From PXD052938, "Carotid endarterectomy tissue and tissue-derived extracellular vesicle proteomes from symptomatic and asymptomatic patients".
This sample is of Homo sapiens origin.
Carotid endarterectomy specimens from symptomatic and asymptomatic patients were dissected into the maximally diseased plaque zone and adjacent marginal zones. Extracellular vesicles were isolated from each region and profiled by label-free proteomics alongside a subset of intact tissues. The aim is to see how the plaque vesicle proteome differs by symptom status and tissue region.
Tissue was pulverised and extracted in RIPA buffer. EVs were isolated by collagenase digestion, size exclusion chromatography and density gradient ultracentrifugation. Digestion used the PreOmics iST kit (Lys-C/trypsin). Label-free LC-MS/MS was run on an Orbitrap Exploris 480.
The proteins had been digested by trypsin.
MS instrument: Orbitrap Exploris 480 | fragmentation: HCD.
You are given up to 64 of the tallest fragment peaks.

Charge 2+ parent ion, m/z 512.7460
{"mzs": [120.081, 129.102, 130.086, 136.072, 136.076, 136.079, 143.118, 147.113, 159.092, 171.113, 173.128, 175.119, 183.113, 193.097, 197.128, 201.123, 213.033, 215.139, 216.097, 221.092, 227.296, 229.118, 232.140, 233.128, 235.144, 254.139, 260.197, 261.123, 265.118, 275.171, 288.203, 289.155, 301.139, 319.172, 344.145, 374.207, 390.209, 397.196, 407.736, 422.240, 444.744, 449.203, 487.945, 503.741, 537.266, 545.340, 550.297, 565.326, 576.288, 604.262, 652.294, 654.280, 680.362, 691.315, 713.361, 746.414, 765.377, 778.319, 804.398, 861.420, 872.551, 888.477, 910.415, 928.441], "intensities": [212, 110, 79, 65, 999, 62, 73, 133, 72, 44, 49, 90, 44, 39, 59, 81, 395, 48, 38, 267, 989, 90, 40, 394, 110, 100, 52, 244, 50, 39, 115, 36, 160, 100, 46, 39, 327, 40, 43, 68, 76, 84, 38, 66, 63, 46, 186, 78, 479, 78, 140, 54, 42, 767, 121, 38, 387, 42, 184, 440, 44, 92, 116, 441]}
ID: YGIDWASGR
Match confidence: 0.99
Modifications: none; Calculated mass: 1023.4774 Da; Backbone bonds with an ion: 8 of 8; Source protein: Ficolin-3 (FCN3, O75636); Species: Homo sapiens; Measured neutral mass: 1023.477 Da; Order taken from the database: none
Peak labels: 175.12 y1, 232.14 y2, 319.17 y3, 390.21 y4, 576.29 y5, 691.32 y6, 804.40 y7, 861.42 y8, 221.09 b2, 449.20 b4, 193.10 a2, 503.74 precursor-H2O²⁺, 216.10 internal ASG, 136.08 Y immonium, 159.09 W immonium